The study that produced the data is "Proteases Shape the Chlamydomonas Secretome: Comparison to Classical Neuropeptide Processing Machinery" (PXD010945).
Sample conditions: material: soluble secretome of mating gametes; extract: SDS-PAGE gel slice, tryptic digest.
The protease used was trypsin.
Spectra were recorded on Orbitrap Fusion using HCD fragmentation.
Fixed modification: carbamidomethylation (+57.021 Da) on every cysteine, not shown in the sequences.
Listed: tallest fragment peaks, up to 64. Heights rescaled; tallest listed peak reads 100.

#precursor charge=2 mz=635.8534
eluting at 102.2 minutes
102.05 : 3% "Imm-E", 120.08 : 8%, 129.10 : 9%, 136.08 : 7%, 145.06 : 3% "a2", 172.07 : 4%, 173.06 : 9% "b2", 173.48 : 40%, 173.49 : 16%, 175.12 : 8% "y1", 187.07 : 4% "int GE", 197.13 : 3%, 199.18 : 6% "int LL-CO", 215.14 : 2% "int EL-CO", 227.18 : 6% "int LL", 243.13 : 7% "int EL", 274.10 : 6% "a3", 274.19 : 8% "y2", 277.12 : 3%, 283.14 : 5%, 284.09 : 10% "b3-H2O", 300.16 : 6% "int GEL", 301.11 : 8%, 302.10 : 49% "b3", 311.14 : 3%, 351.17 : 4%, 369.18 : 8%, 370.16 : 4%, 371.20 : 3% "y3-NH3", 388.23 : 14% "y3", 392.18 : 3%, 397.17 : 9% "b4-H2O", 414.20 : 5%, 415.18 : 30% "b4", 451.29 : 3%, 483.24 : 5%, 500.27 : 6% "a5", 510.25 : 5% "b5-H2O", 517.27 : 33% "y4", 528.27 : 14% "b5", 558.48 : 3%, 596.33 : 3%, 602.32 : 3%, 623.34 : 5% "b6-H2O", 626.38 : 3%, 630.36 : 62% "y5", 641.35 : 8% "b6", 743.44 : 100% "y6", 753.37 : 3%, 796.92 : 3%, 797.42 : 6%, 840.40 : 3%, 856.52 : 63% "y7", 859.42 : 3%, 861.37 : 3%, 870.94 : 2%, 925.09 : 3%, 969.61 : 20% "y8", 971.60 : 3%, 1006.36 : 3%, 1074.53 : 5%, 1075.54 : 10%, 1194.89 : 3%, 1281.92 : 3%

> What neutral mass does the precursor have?
Applying (m/z − 1.00728) × 2 yields 1269.692 Da.

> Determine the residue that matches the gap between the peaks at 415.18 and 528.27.
Subtraction gives 113.09, which matches the residue mass of leucine or isoleucine (L/I) (113.08).

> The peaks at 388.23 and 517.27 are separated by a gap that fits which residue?
The two peaks differ by 129.04; this matches glutamate (E), residue mass 129.04.

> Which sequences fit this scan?
1. N(deam)GELLLLENVR 99%

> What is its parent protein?
Phosphoglycerate kinase (CHLRE_11g467770v5, A8JC04), residues 173 to 183.

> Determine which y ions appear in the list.
y1, y2, y3, y4, y5, y6, y7 and y8.

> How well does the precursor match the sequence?
Calculated m/z 635.8537 implies an error of -0.5 ppm.

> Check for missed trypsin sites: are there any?
None.